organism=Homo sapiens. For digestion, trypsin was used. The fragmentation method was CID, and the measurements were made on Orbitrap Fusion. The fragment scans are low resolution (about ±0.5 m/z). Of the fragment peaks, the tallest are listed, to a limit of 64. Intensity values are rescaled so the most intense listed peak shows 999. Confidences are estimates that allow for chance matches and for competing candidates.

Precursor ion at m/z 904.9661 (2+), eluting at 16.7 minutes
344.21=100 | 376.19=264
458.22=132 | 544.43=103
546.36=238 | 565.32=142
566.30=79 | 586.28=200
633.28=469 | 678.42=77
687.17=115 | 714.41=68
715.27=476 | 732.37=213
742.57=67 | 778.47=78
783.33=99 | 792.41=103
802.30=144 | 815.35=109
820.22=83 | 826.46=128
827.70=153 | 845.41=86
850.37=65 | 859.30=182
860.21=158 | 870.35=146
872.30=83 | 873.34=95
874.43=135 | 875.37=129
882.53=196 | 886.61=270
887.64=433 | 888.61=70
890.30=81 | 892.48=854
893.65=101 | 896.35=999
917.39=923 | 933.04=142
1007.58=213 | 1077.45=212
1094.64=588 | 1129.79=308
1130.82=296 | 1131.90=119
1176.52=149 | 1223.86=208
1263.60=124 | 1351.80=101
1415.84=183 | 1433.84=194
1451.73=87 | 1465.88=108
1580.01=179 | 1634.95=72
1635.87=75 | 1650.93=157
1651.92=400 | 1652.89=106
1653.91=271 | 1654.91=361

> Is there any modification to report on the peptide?
Yes, it is modified: a TMT 6/10/11-plex tag on the N-terminus, carbamidomethylation on C7, acetylation on K10 and a TMT 6/10/11-plex tag on K11.

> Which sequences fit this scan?
(tmt)-NNQESDC(cam)VSK(ac)K(tmt) (confident)

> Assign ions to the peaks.
344.21 → b1+
376.19 → y1+
458.22 → b2+
546.36 → y2+
586.28 → b3+
633.28 → y3+
714.41 → y4-H2O+
715.27 → b4+
732.37 → y4+
802.30 → b5+
874.43 → y5-H2O+
892.48 → y5+
893.65 → y5+ isotope
896.35 → p-H2O++
917.39 → b6+
1007.58 → y6+
1077.45 → b7+
1094.64 → y7+
1176.52 → b8+
1263.60 → b9+
1351.80 → y9+
1433.84 → b10+
1465.88 → y10+

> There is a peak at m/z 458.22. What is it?
The signal at m/z 458.22 is annotated b2+: the first 2 residues (NN), charge 1+.

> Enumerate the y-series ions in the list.
y1, y2, y3, y4, y5, y6, y7, y9 and y10.

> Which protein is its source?
Glycerol-3-phosphate phosphatase (PGP, A6NDG6), residues 291 to 301.